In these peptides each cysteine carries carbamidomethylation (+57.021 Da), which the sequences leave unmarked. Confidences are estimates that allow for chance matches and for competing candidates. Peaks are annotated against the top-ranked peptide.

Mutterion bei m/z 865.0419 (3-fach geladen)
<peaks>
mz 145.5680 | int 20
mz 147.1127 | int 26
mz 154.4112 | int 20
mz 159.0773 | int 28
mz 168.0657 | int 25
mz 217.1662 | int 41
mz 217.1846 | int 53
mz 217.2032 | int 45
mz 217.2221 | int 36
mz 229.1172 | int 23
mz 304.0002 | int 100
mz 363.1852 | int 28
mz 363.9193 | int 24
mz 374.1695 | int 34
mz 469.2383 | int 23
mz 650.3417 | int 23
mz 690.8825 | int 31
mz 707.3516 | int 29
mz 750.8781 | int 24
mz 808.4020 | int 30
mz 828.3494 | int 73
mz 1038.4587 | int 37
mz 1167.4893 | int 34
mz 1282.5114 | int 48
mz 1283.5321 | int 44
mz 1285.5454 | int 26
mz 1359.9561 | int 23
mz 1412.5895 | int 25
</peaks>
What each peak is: 147.1127 is y1, 363.1852 is y3, 650.3417 is y6, 707.3516 is y7, 808.4020 is y8, 1038.4587 is y10, 1167.4893 is y11, 1282.5114 is y12, 828.3494 is y15(2+), 159.0773 is b2, 374.1695 is b4, 469.2383 is b5-H2O
Candidate sequences: {"SAQSLSSYNPFEDEDDTGSTVSEK": 0.90}
Mods: none
Calculated mass: 2592.0987 Da
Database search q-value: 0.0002
Protein match: Protein kinase C and casein kinase substrate in neurons 2 (PACSIN2, Q1RMR9)
Organism: Bos taurus
Precursor neutral mass: 2592.104 Da
Order not fixed by the main ion series: S1-A2, Q3-S4, L5-N9, P10-E12, S19-V21, S22-E23

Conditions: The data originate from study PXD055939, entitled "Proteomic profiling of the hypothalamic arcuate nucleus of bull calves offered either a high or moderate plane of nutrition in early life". Sample: Bos taurus. The study asks how a high versus moderate plane of nutrition from 2 to 12 weeks of age affects the proteome of the hypothalamic arcuate nucleus in dairy bull calves, in the context of earlier reproductive development. Arcuate nucleus tissue was collected at 12 weeks of age from calves in both diet groups and analysed by label-free proteomics, alongside miRNA and mRNA sequencing. The sample: material: hypothalamic arcuate nucleus. Digestion enzyme: trypsin. Spectra were acquired by HCD fragmentation; the instrument was Q Exactive HF.